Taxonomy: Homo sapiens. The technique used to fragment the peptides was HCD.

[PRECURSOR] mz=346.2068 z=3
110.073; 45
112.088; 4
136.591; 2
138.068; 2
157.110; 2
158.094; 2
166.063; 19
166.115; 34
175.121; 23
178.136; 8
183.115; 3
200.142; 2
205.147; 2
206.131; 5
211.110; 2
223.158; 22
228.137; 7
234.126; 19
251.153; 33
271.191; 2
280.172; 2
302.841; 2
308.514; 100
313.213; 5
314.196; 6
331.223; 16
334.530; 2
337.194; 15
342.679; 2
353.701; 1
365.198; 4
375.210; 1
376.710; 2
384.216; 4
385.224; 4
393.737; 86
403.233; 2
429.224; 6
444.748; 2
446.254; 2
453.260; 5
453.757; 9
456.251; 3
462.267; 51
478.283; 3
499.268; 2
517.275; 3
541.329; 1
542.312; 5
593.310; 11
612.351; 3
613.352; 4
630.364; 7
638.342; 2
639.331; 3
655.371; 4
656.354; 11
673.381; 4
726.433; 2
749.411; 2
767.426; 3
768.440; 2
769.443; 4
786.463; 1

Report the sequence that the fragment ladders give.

The precursor is at m/z 346.2068, its charge is 3+, and its neutral mass is 1035.599 Da.

y ladder, starting at 19.018 for water plus a proton, read from the C-terminus:
y1 175.121: +156.103 = R
y2 331.223: +156.102 = R
y3 446.254: +115.031 = D
y5 673.381: +227.127 = a gap, perhaps A + R, or L/I + N, or Q + V
y6 786.463: +113.082 = L/I
The whole peptide (MH+) lies 250.14 above the last y ion, matching a gap, perhaps H + L/I

Stepping through the b ions from the N-terminus, beginning from a proton (1.007):
b2 251.153: +250.146 = a gap, perhaps H + L/I
b4 478.283: +227.130 = a gap, perhaps A + R, or L/I + N, or Q + V

Joining the ladders at b 478.283 and y 673.381: 114.05 = N
Joining the ladders at b 478.283 and y 446.254: 113.08 = L/I

Sequence with mass gaps: [250.146 Da]LNLDRR. Mass does not tell L from I, so L stands for either.

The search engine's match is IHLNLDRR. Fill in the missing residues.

250.146 = IH (calculated 250.143)
Total: 1035.594 Da calculated, 1035.599 Da from the precursor.

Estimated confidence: 99%
Interpreted peaks: 175.12 is y1 +R, 331.22 is y2 +R, 166.12 is y2 2+, 446.25 is y3 +D, 280.17 is y4 2+ +L, 673.38 is y5 +N, 337.19 is y5 2+, 786.46 is y6 +L, 393.74 is y6 2+, 462.27 is y7 2+ +H, 308.51 is y7 3+, 251.15 is b2 +IH, 478.28 is b4 +LN, 353.70 is b6 2+ +LD, 157.11 is y1-H2O, 158.09 is y1-NH3, 313.21 is y2-H2O, 314.20 is y2-NH3, 429.22 is y3-NH3, 541.33 is y4-H2O, 542.31 is y4-NH3, 655.37 is y5-H2O, 656.35 is y5-NH3, 769.44 is y6-NH3, 385.22 is y6-NH3 2+, 453.26 is y7-H2O 2+, 453.76 is y7-NH3 2+, 223.16 is a2, 200.14 is internal LN-CO, 228.14 is internal LN, 365.20 is internal HLN, 456.25 is internal LNLD, 499.27 is internal NLDR, 110.07 is imm(H), 112.09 is imm(R-NH3)